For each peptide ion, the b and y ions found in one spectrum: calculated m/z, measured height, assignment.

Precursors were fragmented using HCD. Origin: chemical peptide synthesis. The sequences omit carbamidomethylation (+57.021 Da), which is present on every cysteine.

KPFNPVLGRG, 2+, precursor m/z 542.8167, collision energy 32
226.155 | 23% [b2]; 289.162 | 8% [y3]; 299.687 | 6% [y6^2]
356.709 | 4% [y7^2]; 373.223 | 13% [b3]; 402.246 | 8% [y4]
430.243 | 1% [y8^2]; 478.769 | 49% [y9^2]; 487.266 | 6% [b4]
501.314 | 6% [y5]; 505.301 | 4% [b9^2]; 598.367 | 100% [y6]
683.388 | 3% [b6]; 712.410 | 55% [y7]; 796.472 | 2% [b7]
859.478 | 49% [y8]; 956.531 | 76% [y9]

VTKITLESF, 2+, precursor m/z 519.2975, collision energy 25
166.086 | 72% [y1]; 201.123 | 20% [b2]; 253.118 | 100% [y2]
329.218 | 5% [b3]; 382.161 | 8% [y3]; 393.242 | 7% [b7^2]
436.758 | 10% [b8^2]; 442.302 | 9% [b4]; 495.245 | 5% [y4]
543.350 | 13% [b5]; 596.293 | 5% [y5]; 656.434 | 17% [b6]
709.377 | 4% [y6]; 785.477 | 50% [b7]; 837.472 | 36% [y7]
872.509 | 32% [b8]; 938.519 | 29% [y8]

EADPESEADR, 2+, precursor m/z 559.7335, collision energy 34
175.119 | 20% [y1]; 201.087 | 5% [b2]; 290.146 | 5% [y2]
316.114 | 3% [b3]; 361.183 | 19% [y3]; 402.180 | 83% [y7^2]
459.694 | 5% [y8^2]; 490.226 | 16% [y4]; 542.209 | 1% [b5]
577.258 | 78% [y5]; 629.241 | 3% [b6]; 706.300 | 37% [y6]
803.353 | 100% [y7]; 918.380 | 18% [y8]; 989.417 | 2% [y9]

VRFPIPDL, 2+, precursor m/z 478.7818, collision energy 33
132.102 | 8% [y1]; 247.129 | 9% [y2]; 250.653 | 3% [b4^2]
256.177 | 8% [b2]; 344.182 | 60% [y3]; 403.245 | 19% [b3]
500.298 | 7% [b4]; 613.382 | 100% [b5]; 825.462 | 27% [b7]